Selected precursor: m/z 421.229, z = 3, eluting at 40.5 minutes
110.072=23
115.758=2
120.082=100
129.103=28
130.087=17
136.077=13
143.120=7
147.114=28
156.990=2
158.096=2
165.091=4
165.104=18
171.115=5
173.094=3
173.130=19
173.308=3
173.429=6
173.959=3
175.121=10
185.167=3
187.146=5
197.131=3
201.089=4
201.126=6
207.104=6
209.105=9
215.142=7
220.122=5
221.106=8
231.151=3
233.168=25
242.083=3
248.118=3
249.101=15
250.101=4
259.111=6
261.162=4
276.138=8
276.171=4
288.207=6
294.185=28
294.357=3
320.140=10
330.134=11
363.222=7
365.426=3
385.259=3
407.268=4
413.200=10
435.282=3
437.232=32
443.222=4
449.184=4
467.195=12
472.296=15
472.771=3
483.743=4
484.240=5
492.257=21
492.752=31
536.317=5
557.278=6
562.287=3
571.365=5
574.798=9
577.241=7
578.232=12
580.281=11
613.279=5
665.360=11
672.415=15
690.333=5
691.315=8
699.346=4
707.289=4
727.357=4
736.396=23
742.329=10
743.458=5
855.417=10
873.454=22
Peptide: LFQHAEEIFK
Certainty: 99%
Calculated mass: 1260.6503 Da
Backbone bonds with an ion: 9 of 9
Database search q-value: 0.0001
Order taken from the database: none
Matched peaks: 147.114 y1; 294.185 y2; 407.268 y3; 536.317 y4; 665.360 y5; 736.396 y6; 873.454 y7; 437.232 y7++; 574.798 y9++; 261.162 b2; 855.417 b7; 129.103 y1-H2O; 130.087 y1-NH3; 276.171 y2-H2O; 492.257 y8-H2O++; 492.752 y8-NH3++; 233.168 a2; 173.094 AE-CO internal; 201.089 AE internal; 209.105 HA internal; 276.138 FQ internal; 330.134 AEE internal; 413.200 FQH internal; 443.222 AEEI internal; 467.195 HAEE internal; 110.072 imm(H); 120.082 imm(F)

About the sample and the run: Digestion protease: trypsin. Note that the data were acquired on Orbitrap Fusion with HCD fragmentation.